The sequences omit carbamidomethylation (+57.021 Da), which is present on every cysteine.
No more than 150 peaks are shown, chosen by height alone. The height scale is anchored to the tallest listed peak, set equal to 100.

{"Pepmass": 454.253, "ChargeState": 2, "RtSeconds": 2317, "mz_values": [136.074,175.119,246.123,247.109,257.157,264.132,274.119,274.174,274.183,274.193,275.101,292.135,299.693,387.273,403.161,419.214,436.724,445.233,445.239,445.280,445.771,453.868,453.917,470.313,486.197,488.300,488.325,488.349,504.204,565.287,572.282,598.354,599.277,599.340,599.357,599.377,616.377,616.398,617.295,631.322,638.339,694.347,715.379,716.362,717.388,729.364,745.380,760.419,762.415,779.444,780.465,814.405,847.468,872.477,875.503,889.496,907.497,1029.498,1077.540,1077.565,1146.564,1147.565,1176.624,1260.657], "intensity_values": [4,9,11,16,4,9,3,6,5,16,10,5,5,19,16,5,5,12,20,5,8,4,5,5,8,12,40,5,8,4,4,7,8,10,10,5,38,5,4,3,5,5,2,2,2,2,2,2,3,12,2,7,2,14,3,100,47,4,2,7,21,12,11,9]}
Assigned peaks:
175.12  y(1) +R
274.18  y(2) +V
387.27  y(3) +L
488.33  y(4) +T
616.38  y(5) +Q
779.44  y(6) +Y
292.14  b(2) +QY
257.16  y(2)-NH3
470.31  y(4)-H2O
599.36  y(5)-NH3
299.69  y(5)-H2O^2
762.42  y(6)-NH3
274.12  b(2)-H2O
275.10  b(2)-NH3
403.16  b(3)-NH3
504.20  b(4)-NH3
617.30  b(5)-NH3
715.38  b(6)-H2O
716.36  b(6)-NH3
264.13  a(2)
907.50  p
136.07  Y immonium
Putative peptide: QYQTLVR
Assignment confidence: confident, 99%
Mods: none
Molecular formula: C40H66N12O12
Calculated mass: 906.4923 Da
Backbone bonds with an ion: 6 of 6
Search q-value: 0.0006
Source protein: Calpain-B (D915_000674, A0A4E0RJT9)
Protein positions: 84-90

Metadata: Material from Fasciola hepatica was analysed. The study characterises the protein cargo of extracellular vesicles released in vitro by adult Fasciola hepatica and isolated by a gravity flow dialysis method, comparing it with vesicles from differential centrifugation, and tests their immunomodulatory effects on murine dendritic cells. The deposited data are a shotgun proteomics identification of the gravity-flow vesicles. The sample: material: extracellular vesicles from excretory-secretory products; time: adult stage, 5 h culture; extract: gravity flow dialysis isolation. The peptides result from digestion with trypsin.